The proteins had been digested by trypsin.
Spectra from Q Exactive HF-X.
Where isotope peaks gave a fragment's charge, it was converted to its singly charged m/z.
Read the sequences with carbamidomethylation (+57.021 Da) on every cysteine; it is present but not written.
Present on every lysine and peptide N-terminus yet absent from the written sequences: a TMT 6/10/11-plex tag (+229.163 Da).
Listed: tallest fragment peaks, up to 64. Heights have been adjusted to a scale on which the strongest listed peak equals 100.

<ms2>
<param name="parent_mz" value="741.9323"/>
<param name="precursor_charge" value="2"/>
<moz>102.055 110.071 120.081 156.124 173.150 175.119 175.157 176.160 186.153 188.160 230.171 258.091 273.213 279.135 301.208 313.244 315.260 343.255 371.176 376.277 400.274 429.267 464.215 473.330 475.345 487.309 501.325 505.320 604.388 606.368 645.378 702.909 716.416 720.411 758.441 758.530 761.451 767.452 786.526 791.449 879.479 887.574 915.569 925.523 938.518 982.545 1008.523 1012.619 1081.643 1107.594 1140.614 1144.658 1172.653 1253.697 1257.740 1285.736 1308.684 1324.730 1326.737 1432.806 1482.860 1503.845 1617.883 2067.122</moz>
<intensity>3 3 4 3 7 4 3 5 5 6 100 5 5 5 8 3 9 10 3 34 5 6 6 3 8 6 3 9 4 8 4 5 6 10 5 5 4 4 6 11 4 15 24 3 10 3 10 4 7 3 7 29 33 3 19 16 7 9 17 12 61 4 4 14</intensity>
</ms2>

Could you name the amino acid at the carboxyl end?
Lysine (K).

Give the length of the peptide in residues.
It has 10 residues.

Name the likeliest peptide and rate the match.
LGTGSAYEVK
P(correct): 99%

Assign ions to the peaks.
mz,ion
376.277,y1
475.345,y2
604.388,y3
767.452,y4
925.523,y6
982.545,y7
1140.614,y9
343.255,b1
400.274,b2
501.325,b3
645.378,b5
716.416,b6
879.479,b7
1008.523,b8
1107.594,b9
315.260,a1
473.330,a3
1482.860,parent
102.055,imm. E
230.171,intact tag

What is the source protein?
Microtubule-associated serine/threonine-protein kinase 2 (MAST2, Q6P0Q8), residues 771 to 780.

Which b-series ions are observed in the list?
b1, b2, b3, b5, b6, b7, b8 and b9.

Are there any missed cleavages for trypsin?
The peptide contains none.